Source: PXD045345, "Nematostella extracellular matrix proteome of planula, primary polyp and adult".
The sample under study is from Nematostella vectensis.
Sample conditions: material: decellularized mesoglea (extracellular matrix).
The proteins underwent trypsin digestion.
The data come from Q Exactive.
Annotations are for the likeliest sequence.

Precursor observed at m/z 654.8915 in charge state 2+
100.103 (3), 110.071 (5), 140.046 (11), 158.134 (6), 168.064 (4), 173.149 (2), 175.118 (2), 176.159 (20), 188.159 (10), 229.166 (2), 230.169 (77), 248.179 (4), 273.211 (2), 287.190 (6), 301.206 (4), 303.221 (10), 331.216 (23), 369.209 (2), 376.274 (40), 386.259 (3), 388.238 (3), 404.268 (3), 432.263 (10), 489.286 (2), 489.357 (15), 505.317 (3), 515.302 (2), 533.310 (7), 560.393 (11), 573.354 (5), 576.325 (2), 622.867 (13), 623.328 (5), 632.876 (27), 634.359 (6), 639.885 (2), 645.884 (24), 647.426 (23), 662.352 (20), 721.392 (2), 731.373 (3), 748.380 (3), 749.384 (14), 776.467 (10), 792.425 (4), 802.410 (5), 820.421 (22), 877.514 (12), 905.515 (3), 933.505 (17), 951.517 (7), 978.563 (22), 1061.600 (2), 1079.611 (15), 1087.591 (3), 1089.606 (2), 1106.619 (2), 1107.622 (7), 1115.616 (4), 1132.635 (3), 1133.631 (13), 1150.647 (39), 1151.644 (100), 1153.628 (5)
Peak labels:
mz,ion
230.169,whole tag
303.221,a1
331.216,b1
376.274,y1
404.268,a2
432.263,b2
489.357,y2
505.317,a3
515.302,b3-H2O
533.310,b3
560.393,y3
634.359,a4
645.884,p-H2O++
647.426,y4
662.352,b4
721.392,a5
731.373,b5-H2O
749.384,b5
776.467,y5
792.425,a6
802.410,b6-H2O
820.421,b6
877.514,y6
905.515,a7
933.505,b7
978.563,y7
Putative peptide: (tmt)-TTTESALK(tmt), probability 0.99
Mods: a TMT 6/10/11-plex tag on the N-terminus and a TMT 6/10/11-plex tag on K8
Chemical formula: C51[13C]8H103N11[15N]2O19
Error: -1.4 ppm
Matched intensity: 53%
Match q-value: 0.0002
From protein: Protein kinase domain-containing protein (NEMVEDRAFT_v1g82599, A7RIM4)
Organism: Nematostella vectensis
Order not fixed by the main ion series: none